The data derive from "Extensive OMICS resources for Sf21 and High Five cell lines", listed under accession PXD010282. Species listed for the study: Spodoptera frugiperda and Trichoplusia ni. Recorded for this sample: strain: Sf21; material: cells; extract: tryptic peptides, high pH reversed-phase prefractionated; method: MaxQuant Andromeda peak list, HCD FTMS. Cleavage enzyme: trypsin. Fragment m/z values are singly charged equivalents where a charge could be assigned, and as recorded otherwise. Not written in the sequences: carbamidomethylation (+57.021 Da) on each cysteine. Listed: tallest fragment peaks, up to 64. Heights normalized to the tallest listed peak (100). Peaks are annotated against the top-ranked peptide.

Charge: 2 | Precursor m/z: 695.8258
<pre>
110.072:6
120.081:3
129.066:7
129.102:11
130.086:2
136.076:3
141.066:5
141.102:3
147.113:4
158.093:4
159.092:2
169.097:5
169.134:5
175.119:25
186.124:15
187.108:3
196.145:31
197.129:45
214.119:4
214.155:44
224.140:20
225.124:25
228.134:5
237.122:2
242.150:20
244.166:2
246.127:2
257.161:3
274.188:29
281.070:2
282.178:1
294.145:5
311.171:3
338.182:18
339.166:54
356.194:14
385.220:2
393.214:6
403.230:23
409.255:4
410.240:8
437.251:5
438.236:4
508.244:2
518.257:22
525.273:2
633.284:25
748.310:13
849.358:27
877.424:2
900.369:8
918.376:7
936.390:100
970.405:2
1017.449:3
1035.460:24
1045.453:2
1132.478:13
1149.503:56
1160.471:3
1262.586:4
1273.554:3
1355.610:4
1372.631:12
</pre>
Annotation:
y1 +R 175.119
y2 +V 274.188
y3 +E 403.230
y4 +D 518.257
y5 +D 633.284
y6 +D 748.310
y7 +T 849.358
y8 +S 936.390
y9 +V 1035.460
y10 +N 1149.503
y11 +L 1262.586
b2 +QL 242.150
b3 +N 356.194
y1-NH3 158.093
y2-NH3 257.161
y3-H2O 385.220
y8-H2O 918.376
y9-H2O 1017.449
y10-NH3 1132.478
b2-H2O 224.140
b2-NH3 225.124
b3-H2O 338.182
b3-NH3 339.166
b4-H2O 437.251
b4-NH3 438.236
b5-NH3 525.273
b9-H2O 970.405
a2 214.155
int VS-H2O 169.097
int NV-CO 186.124
int VS 187.108
int NV 214.119
int LN 228.134
Top hit: QLNVSTDDDEVR (99%)
Elemental formula: C55H91N17O25
Error: -0.1 ppm
Explained intensity: 76%
Backbone bonds with an ion: 11 of 11
Order taken from the database: none